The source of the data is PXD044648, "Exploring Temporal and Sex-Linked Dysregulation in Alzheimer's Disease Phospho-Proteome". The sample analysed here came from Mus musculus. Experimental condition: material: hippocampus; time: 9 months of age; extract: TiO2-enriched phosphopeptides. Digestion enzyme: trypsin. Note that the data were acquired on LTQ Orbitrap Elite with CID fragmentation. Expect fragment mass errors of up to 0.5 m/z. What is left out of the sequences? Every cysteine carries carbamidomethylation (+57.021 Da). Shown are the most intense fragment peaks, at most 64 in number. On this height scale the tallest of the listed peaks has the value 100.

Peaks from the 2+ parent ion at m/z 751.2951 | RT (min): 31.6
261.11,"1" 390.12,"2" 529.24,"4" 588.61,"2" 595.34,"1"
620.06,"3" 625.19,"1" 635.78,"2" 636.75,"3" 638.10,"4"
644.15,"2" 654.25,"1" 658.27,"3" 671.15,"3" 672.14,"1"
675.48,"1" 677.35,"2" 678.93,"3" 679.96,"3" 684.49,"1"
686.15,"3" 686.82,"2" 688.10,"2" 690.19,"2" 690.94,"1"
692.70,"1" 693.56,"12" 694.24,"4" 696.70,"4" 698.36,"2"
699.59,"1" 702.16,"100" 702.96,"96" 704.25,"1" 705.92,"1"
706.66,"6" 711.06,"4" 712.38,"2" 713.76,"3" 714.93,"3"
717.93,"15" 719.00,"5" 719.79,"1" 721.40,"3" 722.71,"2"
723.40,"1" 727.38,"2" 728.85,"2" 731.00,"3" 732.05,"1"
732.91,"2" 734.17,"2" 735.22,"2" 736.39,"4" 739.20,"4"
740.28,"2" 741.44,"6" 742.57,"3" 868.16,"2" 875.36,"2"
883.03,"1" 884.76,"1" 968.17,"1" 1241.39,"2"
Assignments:
702.16,precursor-H3PO4++
529.24,b5
620.06,y6
658.27,b6
698.36,b7-NH3
1241.39,b11
875.36,y9-H3PO4
Ranked matches:
#1 GRAEDEGS[Phospho]TEEGGK (prob. 0.80)
#2 GRAEDEGST[Phospho]EEGGK (prob. 0.15)
From protein: Transcription elongation factor A protein-like 5 (Tceal5, Q8CCT4) | Protein positions: 16-29 | Organism: Mus musculus | Precursor neutral mass: 1500.576 Da